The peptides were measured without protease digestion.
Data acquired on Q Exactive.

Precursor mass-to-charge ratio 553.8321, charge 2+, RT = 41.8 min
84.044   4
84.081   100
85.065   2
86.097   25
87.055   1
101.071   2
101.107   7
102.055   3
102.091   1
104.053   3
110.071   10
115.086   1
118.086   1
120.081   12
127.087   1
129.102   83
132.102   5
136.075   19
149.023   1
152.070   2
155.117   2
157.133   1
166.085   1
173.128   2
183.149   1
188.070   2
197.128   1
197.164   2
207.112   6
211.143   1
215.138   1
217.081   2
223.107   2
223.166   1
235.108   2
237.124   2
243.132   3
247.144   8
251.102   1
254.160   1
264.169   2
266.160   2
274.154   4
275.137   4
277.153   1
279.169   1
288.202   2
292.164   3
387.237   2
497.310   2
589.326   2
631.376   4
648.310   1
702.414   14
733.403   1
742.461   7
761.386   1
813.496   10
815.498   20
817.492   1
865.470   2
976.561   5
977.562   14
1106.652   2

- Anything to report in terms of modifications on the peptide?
  None to report.

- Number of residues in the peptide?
  9 residues in total.

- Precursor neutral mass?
  1105.650 Da, the result of (m/z minus 1.00728) times 2.

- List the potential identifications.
  KYLATLERL
Estimated probability: 99%

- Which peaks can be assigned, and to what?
  84.081  Imm-K-NH3
86.097  Imm-L/I
815.498  y7
136.075  Imm-Y
702.414  y6
101.107  a1
132.102  y1
631.376  y5
84.044  Imm-E-H2O
275.137  b2-NH3
274.154  b2-H2O
292.164  b2
102.055  Imm-E
288.202  y2
264.169  a2
1106.652  precursor
387.237  b3-H2O

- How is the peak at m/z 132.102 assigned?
  Ion y1 is the peak at m/z 132.102: the last residue (L), charge 1+.

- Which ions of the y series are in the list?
  y1, y2, y5, y6 and y7.